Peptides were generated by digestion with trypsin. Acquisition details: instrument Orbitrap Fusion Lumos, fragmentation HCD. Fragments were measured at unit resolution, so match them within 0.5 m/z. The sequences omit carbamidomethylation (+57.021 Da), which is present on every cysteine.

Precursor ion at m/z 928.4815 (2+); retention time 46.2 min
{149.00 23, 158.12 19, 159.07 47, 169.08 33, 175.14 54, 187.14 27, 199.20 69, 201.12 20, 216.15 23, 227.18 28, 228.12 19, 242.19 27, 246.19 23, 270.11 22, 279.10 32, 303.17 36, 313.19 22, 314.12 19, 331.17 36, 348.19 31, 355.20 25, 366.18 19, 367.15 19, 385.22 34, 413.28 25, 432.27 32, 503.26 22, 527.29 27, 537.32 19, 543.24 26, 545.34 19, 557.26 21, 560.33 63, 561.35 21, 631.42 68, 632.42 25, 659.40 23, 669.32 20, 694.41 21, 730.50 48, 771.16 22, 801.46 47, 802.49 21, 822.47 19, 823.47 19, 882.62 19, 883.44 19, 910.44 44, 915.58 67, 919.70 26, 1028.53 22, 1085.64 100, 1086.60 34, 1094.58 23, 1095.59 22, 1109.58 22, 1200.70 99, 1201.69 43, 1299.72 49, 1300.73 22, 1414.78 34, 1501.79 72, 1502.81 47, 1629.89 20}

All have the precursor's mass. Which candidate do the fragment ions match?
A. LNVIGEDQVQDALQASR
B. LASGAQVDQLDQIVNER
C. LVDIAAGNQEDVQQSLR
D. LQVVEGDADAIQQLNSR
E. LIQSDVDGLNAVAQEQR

It is E, LIQSDVDGLNAVAQEQR.

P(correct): 0.99
Interpreted peaks: y(1)-NH3 = 158.12 | y(1) = 175.14 | a(2) = 199.20 | b(2) = 227.18 | y(2) = 303.17 | b(3) = 355.20 | y(3) = 432.27 | y(4)-NH3 or y(10)++ = 543.24 | b(5) = 557.26 | y(4) = 560.33 | y(4) 13C = 561.35 | y(5) = 631.42 | y(5) 13C = 632.42 | y(6) = 730.50 | y(7) = 801.46 | y(7) 13C = 802.49 | y(8) = 915.58 | precursor-H2O++ = 919.70 | y(9) = 1028.53 | y(10) = 1085.64 | y(10) 13C = 1086.60 | b(11)-NH3 = 1109.58 | y(11) = 1200.70 | y(11) 13C = 1201.69 | y(12) = 1299.72 | y(12) 13C = 1300.73 | y(13) = 1414.78 | y(14) = 1501.79 | y(14) 13C = 1502.81 | y(15) = 1629.89